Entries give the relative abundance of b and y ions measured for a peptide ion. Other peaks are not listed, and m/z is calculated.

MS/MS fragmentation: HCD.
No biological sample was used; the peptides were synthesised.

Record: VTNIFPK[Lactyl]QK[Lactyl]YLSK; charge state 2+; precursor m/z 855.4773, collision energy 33
```text
147.113 -> 11 y1+
201.123 -> 13 b2+
234.145 -> 10 y2+
315.166 -> 43 b3+
347.229 -> 4 y3+
428.250 -> 16 b4+
510.292 -> 6 y4+
568.322 -> 22 y8++
575.319 -> 4 b5+
641.856 -> 5 y9++
710.408 -> 11 y5+
838.467 -> 15 y6+
1038.583 -> 7 y7+
1135.636 -> 100 y8+
1282.704 -> 49 y9+
1395.788 -> 6 y10+
1509.831 -> 3 y11+
```

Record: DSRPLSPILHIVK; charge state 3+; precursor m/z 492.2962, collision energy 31
```text
147.113 -> 64 y1+
203.066 -> 1 b2+
246.181 -> 23 y2+
248.666 -> 10 y4++
305.208 -> 9 y5++
328.672 -> 12 b6++
359.167 -> 19 b3+
359.265 -> 22 y3+
377.198 -> 24 b7++
410.276 -> 23 y7++
456.220 -> 15 b4+
490.282 -> 14 b9++
496.324 -> 34 y4+
558.812 -> 14 b10++
569.304 -> 51 b5+
609.408 -> 64 y5+
615.354 -> 4 b11++
656.336 -> 100 b6+
664.888 -> 3 b12++
680.427 -> 1 y12++
722.492 -> 23 y6+
753.389 -> 6 b7+
819.545 -> 32 y7+
866.473 -> 22 b8+
979.557 -> 18 b9+
1019.661 -> 1 y9+
```

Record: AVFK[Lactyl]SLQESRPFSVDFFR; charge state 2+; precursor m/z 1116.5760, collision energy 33
```text
171.113 -> 7 b2+
175.119 -> 51 y1+
318.181 -> 7 b3+
322.187 -> 10 y2+
469.256 -> 100 y3+
518.297 -> 7 b4+
584.283 -> 7 y4+
629.322 -> 19 y10++
718.413 -> 7 b6+
1014.504 -> 39 y8+
1031.523 -> 9 y16++
1218.648 -> 14 b10+
1763.896 -> 40 b15+
```

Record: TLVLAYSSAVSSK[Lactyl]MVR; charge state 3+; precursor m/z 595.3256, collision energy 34
```text
175.119 -> 17 y1+
203.118 -> 1 y3++
215.139 -> 85 b2+
274.187 -> 1 y2+
303.176 -> 4 y4++
748.424 -> 2 b7+
835.456 -> 1 b8+
878.476 -> 38 y7+
949.514 -> 100 y8+
```

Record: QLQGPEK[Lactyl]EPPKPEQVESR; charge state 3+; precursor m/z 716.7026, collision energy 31
```text
175.119 -> 100 y1+
242.150 -> 15 b2+
262.151 -> 8 y2+
370.208 -> 3 b3+
374.185 -> 1 y6++
391.194 -> 2 y3+
422.712 -> 10 y7++
427.224 -> 5 b7++
486.759 -> 1 y8++
490.262 -> 1 y4+
535.285 -> 7 y9++
583.812 -> 44 y10++
648.333 -> 1 y11++
653.325 -> 2 b6+
748.391 -> 8 y12++
829.923 -> 1 b14++
844.416 -> 14 y7+
861.439 -> 18 y14++
889.950 -> 26 y15++
953.979 -> 14 y16++
972.511 -> 4 y8+
982.484 -> 1 b8+
987.494 -> 1 b17++
1010.521 -> 2 y17++
1069.564 -> 6 y9+
1079.537 -> 1 b9+
1166.616 -> 19 y10+
1295.659 -> 1 y11+
1495.775 -> 1 y12+
```

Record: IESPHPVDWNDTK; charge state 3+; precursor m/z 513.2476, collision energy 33
```text
147.113 -> 21 y1+
243.134 -> 21 b2+
248.160 -> 45 y2+
282.642 -> 1 b5++
330.166 -> 2 b3+
363.187 -> 6 y3+
427.219 -> 2 b4+
477.230 -> 7 y4+
487.733 -> 10 y8++
556.262 -> 28 y9++
564.278 -> 2 b5+
604.788 -> 8 y10++
648.304 -> 7 y11++
663.310 -> 17 y5+
712.826 -> 11 y12++
778.337 -> 17 y6+
877.405 -> 10 y7+
974.458 -> 100 y8+
1111.517 -> 7 y9+
```

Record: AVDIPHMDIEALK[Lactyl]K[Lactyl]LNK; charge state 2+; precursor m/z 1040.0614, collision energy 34
```text
147.113 -> 31 y1+
171.113 -> 31 b2+
261.156 -> 31 y2+
286.140 -> 100 b3+
374.240 -> 15 y3+
399.224 -> 6 b4+
440.205 -> 14 b8++
574.356 -> 21 y4+
792.427 -> 10 y12++
840.953 -> 9 y13++
879.403 -> 7 b8+
887.556 -> 8 y6+
958.593 -> 11 y7+
1087.636 -> 10 y8+
1121.530 -> 12 b10+
1192.567 -> 8 b11+
1305.651 -> 12 b12+
1315.747 -> 13 y10+
1446.787 -> 9 y11+
1505.767 -> 13 b13+
1680.899 -> 15 y13+
```

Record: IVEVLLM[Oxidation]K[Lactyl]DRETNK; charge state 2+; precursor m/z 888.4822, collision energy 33
```text
147.113 -> 33 y1+
213.160 -> 39 b2+
261.156 -> 23 y2+
342.202 -> 100 b3+
441.271 -> 36 b4+
647.347 -> 16 y5+
668.350 -> 20 y10++
962.490 -> 22 y7+
1222.610 -> 32 y9+
1335.694 -> 20 y10+
```